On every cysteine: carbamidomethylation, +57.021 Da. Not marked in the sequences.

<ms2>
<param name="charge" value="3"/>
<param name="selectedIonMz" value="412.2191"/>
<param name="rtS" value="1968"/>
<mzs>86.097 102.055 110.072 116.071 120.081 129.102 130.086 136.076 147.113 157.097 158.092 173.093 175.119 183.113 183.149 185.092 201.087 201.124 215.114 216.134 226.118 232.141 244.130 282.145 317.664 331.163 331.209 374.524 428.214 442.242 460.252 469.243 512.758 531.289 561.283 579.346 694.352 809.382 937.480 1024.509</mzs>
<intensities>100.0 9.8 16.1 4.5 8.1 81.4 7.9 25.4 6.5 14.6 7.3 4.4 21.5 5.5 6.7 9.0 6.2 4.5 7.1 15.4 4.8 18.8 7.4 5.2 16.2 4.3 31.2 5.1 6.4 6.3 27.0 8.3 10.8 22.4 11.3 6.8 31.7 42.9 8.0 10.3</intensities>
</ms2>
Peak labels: 175.119 -> y(1), 232.141 -> y(2), 331.209 -> y(3), 460.252 -> y(4), 531.289 -> y(5), 694.352 -> y(6), 809.382 -> y(7), 937.480 -> y(8), 469.243 -> y(8)^2, 1024.509 -> y(9), 512.758 -> y(9)^2, 561.283 -> y(10)^2, 374.524 -> y(10)^3, 158.092 -> y(1)-NH3, 215.114 -> y(2)-NH3, 442.242 -> y(4)-H2O, 183.149 -> a(2), 129.102 -> internal VG-CO, 157.097 -> internal VG, 173.093 -> internal AE-CO, 185.092 -> internal PS, 201.087 -> internal AE, 216.134 -> internal SK, 244.130 -> internal KN(+0.98), 331.163 -> internal SKN(+0.98), 428.214 -> internal PSKN(+0.98), 86.097 -> L/I immonium, 102.055 -> E immonium, 136.076 -> Y immonium
Plausible peptides:
#1 LPSKN(+0.98)YAEVGR, probability 0.99
Modified residues: deamidation on N5 | Elemental formula: C54H87N15O18 | Monoisotopic mass: 1233.6354 Da | Precursor error: +0.1 ppm | Share of listed intensity explained: 87% | Cleavages seen: 10 of 10

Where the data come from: The analysed material came from Homo sapiens. Fragmentation was carried out by HCD.